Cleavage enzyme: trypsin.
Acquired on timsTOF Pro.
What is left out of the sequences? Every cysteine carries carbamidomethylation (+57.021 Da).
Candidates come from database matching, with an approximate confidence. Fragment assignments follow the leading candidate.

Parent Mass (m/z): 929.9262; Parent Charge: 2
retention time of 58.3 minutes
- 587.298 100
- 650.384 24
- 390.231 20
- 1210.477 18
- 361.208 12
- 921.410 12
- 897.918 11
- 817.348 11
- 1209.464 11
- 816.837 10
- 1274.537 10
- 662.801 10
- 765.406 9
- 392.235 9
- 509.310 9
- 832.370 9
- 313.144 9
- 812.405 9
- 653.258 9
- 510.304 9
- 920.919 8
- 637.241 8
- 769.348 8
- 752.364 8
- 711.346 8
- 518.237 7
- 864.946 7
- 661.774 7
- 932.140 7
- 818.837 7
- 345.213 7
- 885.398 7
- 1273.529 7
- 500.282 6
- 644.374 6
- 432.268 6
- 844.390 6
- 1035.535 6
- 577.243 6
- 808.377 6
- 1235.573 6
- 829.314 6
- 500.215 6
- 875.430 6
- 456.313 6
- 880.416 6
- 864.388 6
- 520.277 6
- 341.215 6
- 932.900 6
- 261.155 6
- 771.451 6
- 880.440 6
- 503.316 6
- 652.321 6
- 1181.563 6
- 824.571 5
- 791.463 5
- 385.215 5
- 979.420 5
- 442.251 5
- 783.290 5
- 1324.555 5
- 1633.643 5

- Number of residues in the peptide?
  The peptide has 15 residues.

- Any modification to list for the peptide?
  Modified: yes (oxidation on M8).

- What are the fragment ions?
  y5+ = 587.298, b5+ = 650.384, b3+ = 390.231, y3+ = 361.208, prec-NH3++ = 921.410, y10+ = 1209.464, y13++ = 816.837, b6+ = 765.406, y7+ = 832.370, y11-NH3++ = 653.258, prec-H2O++ = 920.919, y11++ = 661.774, y14-H2O++ = 864.388, int FI = 261.155, b7+ = 880.440, y8+ = 979.420

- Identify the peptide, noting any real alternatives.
  #1 LIYFIDDM[Oxidation]NMPEVDK | fairly high, 85%
#2 LIYFIDDMNM[Oxidation]PEVDK | very low, 10%

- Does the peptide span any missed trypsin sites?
  No, none.

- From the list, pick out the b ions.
  b3, b5, b6 and b7.

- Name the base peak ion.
  m/z 587.298 represents y5+, namely the last 5 residues (PEVDK), charge 1+.